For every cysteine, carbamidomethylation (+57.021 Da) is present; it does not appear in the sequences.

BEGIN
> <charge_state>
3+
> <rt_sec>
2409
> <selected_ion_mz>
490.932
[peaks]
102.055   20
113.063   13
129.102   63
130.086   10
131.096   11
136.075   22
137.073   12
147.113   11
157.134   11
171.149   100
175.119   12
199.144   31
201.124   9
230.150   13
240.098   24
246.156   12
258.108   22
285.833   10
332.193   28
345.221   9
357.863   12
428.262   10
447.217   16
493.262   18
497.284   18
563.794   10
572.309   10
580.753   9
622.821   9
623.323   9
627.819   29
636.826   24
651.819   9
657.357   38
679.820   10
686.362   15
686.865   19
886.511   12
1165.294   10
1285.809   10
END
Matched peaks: 147.113 (y1); 332.193 (y3); 447.217 (y4); 657.357 (y6); 572.309 (y10^2); 636.826 (y11^2); 686.362 (y12^2); 199.144 (b2); 129.102 (y1-H2O); 130.086 (y1-NH3); 563.794 (y10-NH3^2); 627.819 (y11-H2O^2); 171.149 (a2); 230.150 (int TK); 240.098 (int EQ-H2O); 258.108 (int EQ); 102.055 (imm E); 686.865 (y12^2 isotope)
Match: VVEQETKPIDGQK
Assignment confidence: 0.99
Mods: none; Elemental formula: C63H107N17O23; Intensity explained: 65%; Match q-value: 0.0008; Neutral mass: 1469.774 Da; Residues whose order the peaks leave open: Q4-K7, P8-I9, G11-Q12

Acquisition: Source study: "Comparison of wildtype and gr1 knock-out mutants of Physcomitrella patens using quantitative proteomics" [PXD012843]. The sample was taken from Physcomitrium patens. Sample conditions: material: protonema; treatment: high light; time: 1 h; mixed genotypes: wild type background (plastid roGFP2 sensor line) and gr1 knockout. The digesting enzyme was trypsin. Instrument = Q Exactive; fragmentation = HCD.